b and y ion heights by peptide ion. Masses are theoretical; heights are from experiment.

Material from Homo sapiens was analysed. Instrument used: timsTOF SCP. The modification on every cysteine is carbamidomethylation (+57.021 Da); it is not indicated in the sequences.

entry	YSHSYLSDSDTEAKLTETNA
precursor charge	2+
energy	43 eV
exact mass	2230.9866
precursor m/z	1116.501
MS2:
	388.162,100 "b3+"
	475.194,58 "b4+"
	535.236,77 "y5+"
	638.257,65 "b5+"
	751.341,40 "b6+"
	776.415,21 "y7+"
	1040.432,52 "b9+"

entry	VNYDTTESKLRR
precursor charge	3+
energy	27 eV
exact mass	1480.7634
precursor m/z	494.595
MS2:
	214.119,13 "b2+"
	330.219,17 "y5++"
	331.220,13 "y2+"
	377.182,7 "b3+"
	394.741,8 "y6++"
	445.264,7 "y7++"
	492.209,6 "b4+"
	495.788,52 "y8++"
	553.302,49 "y9++"
	576.283,8 "b10++"
	634.833,100 "y10++"
	654.333,4 "b11++"
	659.431,14 "y5+"
	691.855,49 "y11++"
	788.474,8 "y6+"

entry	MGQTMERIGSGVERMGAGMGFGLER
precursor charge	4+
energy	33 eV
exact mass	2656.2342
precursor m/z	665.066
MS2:
	304.162,57 "y2+"
	311.171,53 "y5++"
	317.128,48 "b3+"
	405.202,30 "y7++"
	417.246,44 "y3+"
	418.175,53 "b4+"
	469.232,81 "y9++"
	474.267,58 "y4+"
	502.736,52 "b9++"
	563.263,9 "y11++"
	621.336,26 "y5+"
	641.313,83 "y12++"
	678.357,23 "y6+"
	705.834,20 "y13++"
	755.369,45 "y14++"
	766.869,68 "b14++"
	783.879,100 "y15++"
	809.397,43 "y7+"
	827.395,39 "y16++"
	834.360,20 "b7+"
	855.906,28 "y17++"
	860.900,49 "b16++"
	866.419,43 "y8+"
	937.456,37 "y9+"
	947.444,25 "b8+"
	994.477,24 "y10+"
	1004.465,30 "b9+"
	1125.518,9 "y11+"
	1177.547,35 "b23++"

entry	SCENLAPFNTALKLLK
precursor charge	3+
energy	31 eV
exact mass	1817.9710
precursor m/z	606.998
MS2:
	373.281,69 "y3+"
	377.113,92 "b3+"
	393.776,59 "y7++"
	491.155,58 "b4+"
	501.376,57 "y4+"
	572.858,100 "y10++"
	604.240,66 "b5+"
	608.377,93 "y11++"
	614.460,64 "y5+"
	675.277,41 "b6+"
	685.497,41 "y6+"
	786.461,39 "y14++"
	786.545,25 "y7+"
	900.588,21 "y8+"
	1144.709,26 "y10+"

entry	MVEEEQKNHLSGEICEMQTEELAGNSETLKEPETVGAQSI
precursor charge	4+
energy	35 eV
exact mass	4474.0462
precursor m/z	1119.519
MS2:
	347.193,48 "y3+"
	418.230,27 "y4+"
	475.251,100 "y5+"
	563.253,57 "b9++"
	574.320,25 "y6+"
	579.804,43 "y11++"
	636.346,20 "y12++"
	675.367,12 "y7+"
	851.928,12 "y16++"
	892.901,29 "b15++"
	901.463,9 "y9+"
	1030.505,9 "y10+"
	1158.600,25 "y11+"
	1358.599,30 "b23++"

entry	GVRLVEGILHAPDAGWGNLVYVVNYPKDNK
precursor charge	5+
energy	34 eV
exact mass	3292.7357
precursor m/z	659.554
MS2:
	537.825,80 "b10++"
	601.330,46 "y5+"
	620.322,100 "y10++"
	654.393,40 "b6+"
	714.902,22 "b14++"
	743.412,52 "b15++"
	764.394,58 "y6+"
	824.499,22 "b8+"
	836.452,48 "b16++"
	878.437,32 "y7+"
	921.984,40 "b18++"
	937.583,47 "b9+"

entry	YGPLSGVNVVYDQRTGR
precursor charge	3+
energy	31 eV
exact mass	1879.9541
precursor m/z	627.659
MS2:
	221.092,31 "b2+"
	309.178,35 "y5++"
	318.145,51 "b3+"
	333.188,11 "y3+"
	431.229,17 "b4+"
	448.223,44 "y7++"
	489.289,39 "y4+"
	497.757,25 "y8++"
	518.261,37 "b5+"
	547.291,24 "y9++"
	604.313,59 "y10++"
	617.348,23 "y5+"
	653.847,20 "y11++"
	674.351,37 "b7+"
	682.357,71 "y12++"
	725.873,100 "y13++"
	732.375,34 "y6+"
	774.894,37 "b14++"
	782.416,28 "y14++"
	788.394,5 "b8+"
	830.942,47 "y15++"
	859.453,33 "y16++"
	895.438,19 "y7+"

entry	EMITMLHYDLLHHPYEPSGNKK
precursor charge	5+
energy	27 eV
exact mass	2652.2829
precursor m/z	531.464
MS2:
	261.090,33 "b2+"
	315.682,100 "y6++"
	446.272,52 "y4+"
	510.261,43 "y9++"
	533.304,75 "y5+"
	630.357,36 "y6+"
	759.400,49 "y7+"
	760.404,24 "y13++"
	899.450,22 "y15++"
	922.463,52 "y8+"

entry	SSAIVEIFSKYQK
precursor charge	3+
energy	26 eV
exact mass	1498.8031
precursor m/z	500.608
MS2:
	438.235,52 "y3+"
	457.261,29 "y7++"
	458.261,100 "b5+"
	521.782,46 "y8++"
	566.330,23 "y4+"
	571.316,57 "y9++"
	613.327,64 "b11++"
	627.858,38 "y10++"
	653.362,36 "y5+"
	663.377,62 "y11++"
	800.430,49 "y6+"
	913.514,40 "y7+"
	1042.557,25 "y8+"
	1141.625,17 "y9+"

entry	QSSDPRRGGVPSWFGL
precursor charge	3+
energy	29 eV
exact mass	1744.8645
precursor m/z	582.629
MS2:
	336.192,33 "y3+"
	418.157,24 "b4+"
	471.231,100 "b9++"
	569.292,31 "b11++"
	612.808,68 "b12++"
	664.865,39 "y12++"
	705.847,62 "b13++"
	706.356,72 "y6+"
	765.894,51 "y14++"
	779.381,73 "b14++"
	807.892,55 "b15++"
	809.410,35 "y15++"
	941.455,63 "b9+"